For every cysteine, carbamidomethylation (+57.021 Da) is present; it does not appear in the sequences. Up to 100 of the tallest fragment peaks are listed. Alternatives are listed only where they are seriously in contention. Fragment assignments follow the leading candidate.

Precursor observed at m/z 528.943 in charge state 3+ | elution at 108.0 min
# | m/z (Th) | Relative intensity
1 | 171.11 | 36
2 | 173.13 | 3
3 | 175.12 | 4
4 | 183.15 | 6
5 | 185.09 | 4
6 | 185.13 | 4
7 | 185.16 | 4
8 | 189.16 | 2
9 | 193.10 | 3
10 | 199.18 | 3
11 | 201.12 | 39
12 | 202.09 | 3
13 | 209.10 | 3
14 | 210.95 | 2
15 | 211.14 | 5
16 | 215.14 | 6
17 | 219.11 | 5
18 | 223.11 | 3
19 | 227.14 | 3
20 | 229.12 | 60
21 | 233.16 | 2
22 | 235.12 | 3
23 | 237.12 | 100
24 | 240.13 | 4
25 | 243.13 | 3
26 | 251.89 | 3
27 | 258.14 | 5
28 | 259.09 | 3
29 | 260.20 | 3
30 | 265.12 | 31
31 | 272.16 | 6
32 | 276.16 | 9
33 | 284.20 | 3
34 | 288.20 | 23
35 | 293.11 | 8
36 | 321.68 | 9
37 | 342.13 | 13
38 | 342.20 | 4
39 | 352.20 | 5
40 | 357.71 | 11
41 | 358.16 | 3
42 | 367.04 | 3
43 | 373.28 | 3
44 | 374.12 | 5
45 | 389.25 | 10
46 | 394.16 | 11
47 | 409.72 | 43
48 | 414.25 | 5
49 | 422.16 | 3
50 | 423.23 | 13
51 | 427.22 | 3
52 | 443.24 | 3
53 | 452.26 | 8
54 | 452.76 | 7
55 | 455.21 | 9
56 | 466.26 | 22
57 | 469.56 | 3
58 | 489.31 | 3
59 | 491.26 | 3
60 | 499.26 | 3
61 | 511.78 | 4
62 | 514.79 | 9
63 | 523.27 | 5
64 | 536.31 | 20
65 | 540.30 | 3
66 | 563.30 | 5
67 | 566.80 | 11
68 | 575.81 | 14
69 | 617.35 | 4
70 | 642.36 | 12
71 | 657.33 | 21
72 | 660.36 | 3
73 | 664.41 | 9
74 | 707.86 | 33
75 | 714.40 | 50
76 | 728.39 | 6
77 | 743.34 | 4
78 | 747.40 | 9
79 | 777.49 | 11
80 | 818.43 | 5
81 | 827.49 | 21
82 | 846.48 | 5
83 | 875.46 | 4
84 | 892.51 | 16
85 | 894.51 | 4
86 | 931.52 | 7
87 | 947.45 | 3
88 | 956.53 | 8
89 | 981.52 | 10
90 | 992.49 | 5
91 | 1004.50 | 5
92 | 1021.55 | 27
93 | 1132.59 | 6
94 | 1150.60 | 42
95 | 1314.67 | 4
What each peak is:
y2	276.16
y3	423.23
y4	536.31
y5	664.41
y6	777.49
y6^2	389.25
y7	892.51
y8	1021.55
y9	1150.60
y9^2	575.81
y10^2	657.33
y11^2	707.86
b2	171.11
b3	272.16
y2-18	258.14
y9-18	1132.59
y9-18^2	566.80
prec-17^3	523.27
int EED	374.12
int TYE	394.16
int YEE	422.16
Proposed sequence: AVTYEEDLKLFEK
Est. probability: 99%
Intensity explained: 31%
Bond coverage: 10 of 12
Measured neutral mass: 1583.807 Da
Order taken from the database: A1-V2, E12-K13
Likely interfering peptide: VELPEDILK (2+, m/z 528.30): b2 229.12, y2 260.20, b3 342.20, y3 373.28, y5 617.35, y6 714.40, y7 827.49, y8 956.53

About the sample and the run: The sample derives from Aquifex aeolicus. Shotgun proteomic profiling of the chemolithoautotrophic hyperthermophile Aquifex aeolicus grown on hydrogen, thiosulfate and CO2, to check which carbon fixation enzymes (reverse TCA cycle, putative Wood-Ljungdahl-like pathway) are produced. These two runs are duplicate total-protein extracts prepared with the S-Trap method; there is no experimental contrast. Sample conditions: strain: VF5; material: cells; medium: SME mineral medium with H2/CO2 and thiosulfate; time: late exponential phase; extract: soluble fraction. The peptides come from proteins digested with trypsin. Note that the data were acquired on Q Exactive with HCD fragmentation.